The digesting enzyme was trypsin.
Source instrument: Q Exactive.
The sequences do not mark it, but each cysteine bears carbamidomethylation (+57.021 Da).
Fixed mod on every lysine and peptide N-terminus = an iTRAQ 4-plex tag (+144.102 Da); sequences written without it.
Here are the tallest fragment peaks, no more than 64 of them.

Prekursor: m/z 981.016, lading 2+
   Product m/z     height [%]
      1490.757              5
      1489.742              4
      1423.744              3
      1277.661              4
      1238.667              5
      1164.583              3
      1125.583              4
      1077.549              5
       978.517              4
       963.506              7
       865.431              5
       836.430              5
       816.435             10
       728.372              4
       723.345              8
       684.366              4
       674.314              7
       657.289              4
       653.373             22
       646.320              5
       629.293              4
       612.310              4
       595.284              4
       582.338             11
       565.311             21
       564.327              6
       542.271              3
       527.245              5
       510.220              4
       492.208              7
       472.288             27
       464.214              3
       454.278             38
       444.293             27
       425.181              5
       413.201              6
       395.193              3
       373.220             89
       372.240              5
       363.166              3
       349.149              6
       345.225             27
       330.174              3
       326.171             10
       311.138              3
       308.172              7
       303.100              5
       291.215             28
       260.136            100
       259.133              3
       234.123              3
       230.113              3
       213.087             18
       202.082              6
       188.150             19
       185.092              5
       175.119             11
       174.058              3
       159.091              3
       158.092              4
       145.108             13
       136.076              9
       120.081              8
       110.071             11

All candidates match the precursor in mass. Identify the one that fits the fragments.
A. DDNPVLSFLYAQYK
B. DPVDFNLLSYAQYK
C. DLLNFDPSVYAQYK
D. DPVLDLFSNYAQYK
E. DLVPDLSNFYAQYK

DLVPDLSNFYAQYK, listed as E.

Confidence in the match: very strong, 99%
Peaks accounted for: imm F (120.081), imm Y (136.076), tag ion (145.108), int PD-CO (185.092), int SN (202.082), int PD (213.087), b1 (260.136), y1 (291.215), int FY (311.138), int PDL (326.171), a2 (345.225), int SNF (349.149), int YAQ (363.166), b2 (373.220), int PDLS (413.201), int NFY (425.181), a3 (444.293), y2 (454.278), b3 (472.288), int PDLSN (527.245), y3-H2O (564.327), y3-NH3 (565.311), y3 (582.338), y4 (653.373), int PDLSNF (674.314), b5 (684.366), y5 (816.435), y6 (963.506), y7 (1077.549), y8 (1164.583), y9 (1277.661), y11 (1489.742), y11 M+1 (1490.757)